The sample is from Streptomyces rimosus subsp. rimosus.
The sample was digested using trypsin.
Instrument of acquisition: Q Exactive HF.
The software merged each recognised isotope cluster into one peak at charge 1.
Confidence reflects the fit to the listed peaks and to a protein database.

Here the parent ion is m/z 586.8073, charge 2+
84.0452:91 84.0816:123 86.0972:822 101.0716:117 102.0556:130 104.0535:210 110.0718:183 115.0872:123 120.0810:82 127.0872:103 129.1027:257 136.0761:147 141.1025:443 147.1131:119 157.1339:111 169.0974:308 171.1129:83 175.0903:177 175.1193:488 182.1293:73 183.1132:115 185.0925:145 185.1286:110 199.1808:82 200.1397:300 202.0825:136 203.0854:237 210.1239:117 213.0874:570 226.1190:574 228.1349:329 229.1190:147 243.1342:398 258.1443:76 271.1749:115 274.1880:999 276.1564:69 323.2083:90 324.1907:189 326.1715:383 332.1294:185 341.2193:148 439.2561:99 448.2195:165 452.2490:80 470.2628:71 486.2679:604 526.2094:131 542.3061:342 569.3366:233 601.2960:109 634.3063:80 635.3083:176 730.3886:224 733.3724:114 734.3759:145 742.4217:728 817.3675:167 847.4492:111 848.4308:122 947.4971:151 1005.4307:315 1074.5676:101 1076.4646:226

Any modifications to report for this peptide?
Nope.

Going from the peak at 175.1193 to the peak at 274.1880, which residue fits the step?
Observed difference: 99.0687. Matching residue: valine (V). Residue mass: 99.0684.

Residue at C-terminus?
The residue is arginine (R).

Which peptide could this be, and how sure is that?
AMEVPGVQSVR
Certainty: fairly confident
Alternative assignments: none in contention

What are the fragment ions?
175.1193 = y1 | 274.1880 = y2 | 742.4217 = y7 | 203.0854 = b2 | 332.1294 = b3 | 175.0903 = a2 | 326.1715 = internal EVP | 84.0452 = imm E-H2O | 101.0716 = imm Q | 102.0556 = imm E | 104.0535 = imm M

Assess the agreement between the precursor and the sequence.
The theoretical value, m/z 586.8082, yields a relative error of -1.6 ppm.

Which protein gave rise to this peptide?
DUF6286 domain-containing protein (SRIMR7_31915, A0ABY3Z8Y6), residues 155 to 165.

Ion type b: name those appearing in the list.
b2 and b3.